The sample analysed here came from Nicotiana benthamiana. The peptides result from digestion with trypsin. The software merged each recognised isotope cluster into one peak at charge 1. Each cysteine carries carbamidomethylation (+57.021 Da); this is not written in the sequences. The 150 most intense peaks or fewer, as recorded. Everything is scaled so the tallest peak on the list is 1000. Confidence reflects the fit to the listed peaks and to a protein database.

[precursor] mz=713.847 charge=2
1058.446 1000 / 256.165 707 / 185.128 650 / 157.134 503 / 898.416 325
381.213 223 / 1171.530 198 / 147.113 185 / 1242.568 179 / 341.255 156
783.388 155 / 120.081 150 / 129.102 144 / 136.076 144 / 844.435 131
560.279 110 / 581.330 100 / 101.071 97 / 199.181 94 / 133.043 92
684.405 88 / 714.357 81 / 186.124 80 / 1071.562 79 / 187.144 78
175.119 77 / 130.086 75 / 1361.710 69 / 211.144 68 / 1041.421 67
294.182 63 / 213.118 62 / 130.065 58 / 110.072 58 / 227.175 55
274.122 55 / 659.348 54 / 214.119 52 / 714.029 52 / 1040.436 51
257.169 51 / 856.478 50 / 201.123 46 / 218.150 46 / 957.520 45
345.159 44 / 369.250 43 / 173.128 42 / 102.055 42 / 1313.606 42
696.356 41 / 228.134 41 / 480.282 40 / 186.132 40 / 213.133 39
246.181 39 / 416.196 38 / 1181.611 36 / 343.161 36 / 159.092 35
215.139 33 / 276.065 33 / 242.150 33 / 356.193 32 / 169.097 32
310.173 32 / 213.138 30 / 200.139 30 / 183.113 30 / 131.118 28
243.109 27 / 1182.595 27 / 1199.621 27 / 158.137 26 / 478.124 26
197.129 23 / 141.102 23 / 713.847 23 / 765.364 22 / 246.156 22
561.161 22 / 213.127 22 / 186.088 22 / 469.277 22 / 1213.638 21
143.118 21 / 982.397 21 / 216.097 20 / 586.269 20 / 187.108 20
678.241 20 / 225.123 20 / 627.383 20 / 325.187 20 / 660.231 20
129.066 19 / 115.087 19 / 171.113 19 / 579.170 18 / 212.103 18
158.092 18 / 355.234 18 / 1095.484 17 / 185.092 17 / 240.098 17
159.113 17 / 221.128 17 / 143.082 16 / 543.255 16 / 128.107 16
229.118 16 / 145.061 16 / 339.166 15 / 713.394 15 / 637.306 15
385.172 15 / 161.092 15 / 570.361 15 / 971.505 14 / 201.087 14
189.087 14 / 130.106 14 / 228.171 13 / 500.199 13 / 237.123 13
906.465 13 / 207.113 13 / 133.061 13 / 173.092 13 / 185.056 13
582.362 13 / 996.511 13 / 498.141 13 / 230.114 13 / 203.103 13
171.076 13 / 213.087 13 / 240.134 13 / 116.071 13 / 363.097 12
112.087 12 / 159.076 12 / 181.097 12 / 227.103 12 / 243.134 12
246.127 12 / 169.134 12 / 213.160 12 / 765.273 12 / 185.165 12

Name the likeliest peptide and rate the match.
LAAICDSDTVSFK
Est. probability: 0.99

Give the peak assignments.
115.087 (AA-CO internal), 120.081 (imm F), 129.102 (y1-H2O), 130.086 (y1-NH3), 130.106 (y1-H2O iso1), 133.043 (imm C(cam)), 143.082 (AA internal), 147.113 (y1), 157.134 (a2), 158.137 (a2 iso1), 159.113 (VS-CO internal), 169.097 (VS-H2O internal), 173.128 (TV-CO internal), 183.113 (TV-H2O internal), 185.128 (b2), 187.108 (VS internal), 201.123 (TV internal), 228.171 (a3), 246.127 (IC-CO internal), 256.165 (b3), 257.169 (b3 iso1), 274.122 (IC internal), 276.065 (CD internal), 294.182 (y2), 341.255 (a4), 345.159 (AIC internal), 363.097 (CDS internal), 369.250 (b4), 381.213 (y3), 416.196 (AAIC internal), 478.124 (CDSD internal), 480.282 (y4), 581.330 (y5), 586.269 (y10 2+), 696.356 (y6), 713.847 (prec 2+), 783.388 (y7), 898.416 (y8), 1040.436 (y9-H2O), 1041.421 (y9-NH3), 1058.446 (y9), 1171.530 (y10), 1242.568 (y11), 1313.606 (y12)

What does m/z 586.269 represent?
The peak at m/z 586.269 is y10 2+: the last 10 residues (ICDSDTVSFK), charge 2+.